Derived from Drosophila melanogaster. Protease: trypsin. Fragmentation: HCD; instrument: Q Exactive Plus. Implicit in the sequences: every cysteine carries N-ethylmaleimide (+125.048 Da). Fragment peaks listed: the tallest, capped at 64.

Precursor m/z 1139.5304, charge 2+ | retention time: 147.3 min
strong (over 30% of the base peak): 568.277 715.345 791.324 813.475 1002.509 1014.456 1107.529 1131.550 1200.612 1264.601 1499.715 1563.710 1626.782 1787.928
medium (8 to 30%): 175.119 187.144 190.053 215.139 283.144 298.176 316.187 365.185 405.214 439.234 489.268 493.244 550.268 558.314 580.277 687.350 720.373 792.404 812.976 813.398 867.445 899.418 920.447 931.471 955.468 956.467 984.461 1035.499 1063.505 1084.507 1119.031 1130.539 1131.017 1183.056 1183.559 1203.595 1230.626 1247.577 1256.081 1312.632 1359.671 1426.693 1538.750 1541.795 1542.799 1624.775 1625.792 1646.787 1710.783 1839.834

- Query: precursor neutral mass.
  Neutral mass = 2 × (m/z − 1.00728) = 2277.046 Da.

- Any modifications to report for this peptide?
  Modified: yes (oxidation on M17).

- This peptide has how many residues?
  Residues: 19.

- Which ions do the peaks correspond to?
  {"y14": 1563.710, "y11": 1264.601, "b5": 715.345, "b8": 1014.456, "prec-CH4SO++": 1107.529, "b4": 568.277, "y14-CH4SO": 1499.715, "y15": 1710.783, "y17++": 984.461, "y7": 867.445, "a5": 687.350, "internal-FKE": 405.214, "y3": 365.185, "y11-NH3": 1247.577, "b4-H2O": 550.268, "b3": 439.234, "y15-CH4SO": 1646.787, "prec-NH3++": 1131.017, "a2": 283.144, "y16": 1839.834, "y4": 493.244, "y6": 720.373}

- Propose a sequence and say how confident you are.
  {"YFKEFPSDPANDFNIQM[+15.9949]AK": "near certain"}